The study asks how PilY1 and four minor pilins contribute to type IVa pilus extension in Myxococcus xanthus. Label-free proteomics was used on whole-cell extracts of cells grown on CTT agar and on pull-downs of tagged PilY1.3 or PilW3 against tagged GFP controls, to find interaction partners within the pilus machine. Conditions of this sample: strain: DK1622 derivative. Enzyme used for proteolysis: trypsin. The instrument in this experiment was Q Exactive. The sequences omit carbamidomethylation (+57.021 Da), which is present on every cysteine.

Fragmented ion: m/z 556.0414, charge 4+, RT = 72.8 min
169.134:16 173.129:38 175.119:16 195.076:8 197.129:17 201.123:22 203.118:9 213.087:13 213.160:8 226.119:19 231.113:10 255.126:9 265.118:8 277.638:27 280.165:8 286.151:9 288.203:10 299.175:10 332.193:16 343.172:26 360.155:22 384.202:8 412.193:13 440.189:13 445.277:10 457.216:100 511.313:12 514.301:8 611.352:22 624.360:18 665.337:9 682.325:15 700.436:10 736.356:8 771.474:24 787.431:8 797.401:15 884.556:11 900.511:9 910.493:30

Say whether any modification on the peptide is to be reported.
Nope.

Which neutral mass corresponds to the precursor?
Mass (neutral) 2220.136 Da, computed as (m/z − 1.00728) × 4.

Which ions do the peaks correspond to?
332.193 [y3 +GQK], 445.277 [y4 +L], 700.436 [y7 +AAL], 771.474 [y8 +A], 884.556 [y9 +L], 511.313 [y10^2+ +H], 624.360 [y12^2+ +PE], 665.337 [y18^3+], 343.172 [b3 +RAD], 457.216 [b4 +N], 277.638 [b5^2+ +P], 682.325 [b6 +Q], 440.189 [b4-17], 226.119 [PQ internal]

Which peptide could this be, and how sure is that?
RADNPQYEPEHLAAALLGQK
Certainty: 99%
Lower-ranked matches: none found

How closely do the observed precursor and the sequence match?
Error in ppm: +3.5 (calculated m/z 556.0395).

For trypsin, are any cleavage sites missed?
1 skipped, after R1.

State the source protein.
Chaperone protein ClpB (clpB, A0A7Y4IJ11), residues 23 to 42.

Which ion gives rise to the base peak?
You are looking at b4 at m/z 457.216, which corresponds to the first 4 residues (RADN), charge 1+.